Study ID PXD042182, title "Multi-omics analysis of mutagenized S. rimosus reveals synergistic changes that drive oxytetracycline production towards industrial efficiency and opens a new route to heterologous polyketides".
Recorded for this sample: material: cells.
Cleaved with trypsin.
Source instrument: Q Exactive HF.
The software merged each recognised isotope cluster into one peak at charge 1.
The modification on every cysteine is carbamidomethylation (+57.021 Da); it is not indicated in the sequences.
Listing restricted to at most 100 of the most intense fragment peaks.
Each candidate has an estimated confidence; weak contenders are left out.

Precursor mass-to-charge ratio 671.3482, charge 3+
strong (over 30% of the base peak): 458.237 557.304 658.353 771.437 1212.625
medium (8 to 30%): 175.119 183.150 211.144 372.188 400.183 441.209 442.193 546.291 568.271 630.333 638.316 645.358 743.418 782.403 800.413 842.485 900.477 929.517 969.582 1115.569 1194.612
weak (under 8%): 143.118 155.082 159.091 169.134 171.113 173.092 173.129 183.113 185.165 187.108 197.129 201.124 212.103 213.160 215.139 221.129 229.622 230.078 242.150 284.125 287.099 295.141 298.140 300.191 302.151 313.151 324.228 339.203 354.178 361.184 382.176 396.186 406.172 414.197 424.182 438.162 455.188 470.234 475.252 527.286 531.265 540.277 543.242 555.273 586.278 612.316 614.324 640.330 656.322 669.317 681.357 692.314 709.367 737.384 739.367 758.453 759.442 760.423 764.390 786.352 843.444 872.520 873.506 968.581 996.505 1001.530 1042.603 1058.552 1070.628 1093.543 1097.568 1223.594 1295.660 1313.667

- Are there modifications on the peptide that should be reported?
  No, none to report.

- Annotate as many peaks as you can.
  458.237 y4+, 658.353 y6+, 771.437 y7+, 1212.625 y12+, 557.304 y5+, 1194.612 y12-H2O+, 900.477 y8+, 442.193 int(PGGTE), 441.209 y4-NH3+, 372.188 a5+, 175.119 y1+, 1115.569 y11+, 782.403 b9-H2O+, 568.271 b7-H2O+, 800.413 b9+, 400.183 b5+, 229.622 y4++, 540.277 y5-NH3+, 171.113 int(GL), 155.082 int(PG), 313.151 int(TPGG), 1313.667 y13+, 215.139 int(LT), 173.129 int(LS-CO), 197.129 int(VP), 287.099 b4+, 201.124 int(LS), 300.191 int(LSV), 361.184 y3+, 143.118 int(GL-CO), 212.103 int(PGG), 681.357 b8-H2O+, 185.165 int(VL-CO), 586.278 b7+, 1097.568 y11-H2O+, 187.108 int(SV), 1001.530 y9+, 1223.594 b14-H2O+, 1058.552 y10+, 1295.660 y13-H2O+, 230.078 b3+, 183.113 int(LS-H2O), 284.125 int(PGE), 382.176 b5-H2O+, 213.160 int(VL), 169.134 int(VP-CO)

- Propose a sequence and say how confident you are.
  GGDGLSVLTPGGTEITVPGER
Assignment confidence: 99%

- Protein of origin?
  2-dehydro-3-deoxygluconokinase (kdgK4, A0ABY3ZB61), residues 223 to 243.

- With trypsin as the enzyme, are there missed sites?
  None were missed.